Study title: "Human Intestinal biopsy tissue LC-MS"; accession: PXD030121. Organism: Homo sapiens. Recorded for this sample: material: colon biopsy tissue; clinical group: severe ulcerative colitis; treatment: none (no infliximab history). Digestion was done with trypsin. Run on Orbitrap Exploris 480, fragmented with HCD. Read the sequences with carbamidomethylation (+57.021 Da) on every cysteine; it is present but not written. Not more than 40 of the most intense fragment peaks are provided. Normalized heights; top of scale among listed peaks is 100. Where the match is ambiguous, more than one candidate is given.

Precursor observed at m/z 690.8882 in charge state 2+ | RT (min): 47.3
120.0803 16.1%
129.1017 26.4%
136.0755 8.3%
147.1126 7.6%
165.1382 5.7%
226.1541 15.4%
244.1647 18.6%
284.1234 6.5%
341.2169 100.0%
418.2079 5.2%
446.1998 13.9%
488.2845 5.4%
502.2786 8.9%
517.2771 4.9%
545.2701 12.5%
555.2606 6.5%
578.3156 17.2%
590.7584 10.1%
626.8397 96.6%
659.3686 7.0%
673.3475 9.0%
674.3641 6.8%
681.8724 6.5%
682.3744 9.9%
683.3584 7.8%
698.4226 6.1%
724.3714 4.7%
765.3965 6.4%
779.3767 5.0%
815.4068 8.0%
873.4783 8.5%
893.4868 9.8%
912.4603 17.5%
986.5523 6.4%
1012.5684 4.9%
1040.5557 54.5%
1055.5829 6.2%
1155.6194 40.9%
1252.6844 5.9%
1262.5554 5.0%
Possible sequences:
1) KPPCSLPLFPPK: secure, 99%
Modifications: only the fixed ones
Molecular formula: C66H105N15O15S
Calculated monoisotopic mass: 1379.7635 Da
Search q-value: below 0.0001
Organism: Homo sapiens
Peaks accounted for:
| m/z | ion |
|---|---|
| 147.11 | y1 +K |
| 244.16 | y2 +P |
| 341.22 | y3 +P |
| 488.28 | y4 +F |
| 698.42 | y6 +PL |
| 1155.62 | y10 |
| 578.32 | y10^2 |
| 1252.68 | y11 +P |
| 626.84 | y11^2 |
| 226.15 | b2 +KP |
| 683.36 | b6 |
| 893.49 | b8 +PL |
| 1040.56 | b9 +F |
| 129.10 | y1-18 |
| 1012.57 | a9 |
| 682.37 | prec-17^2 |
| 555.26 | internal PPCSL |
| 120.08 | imm. F |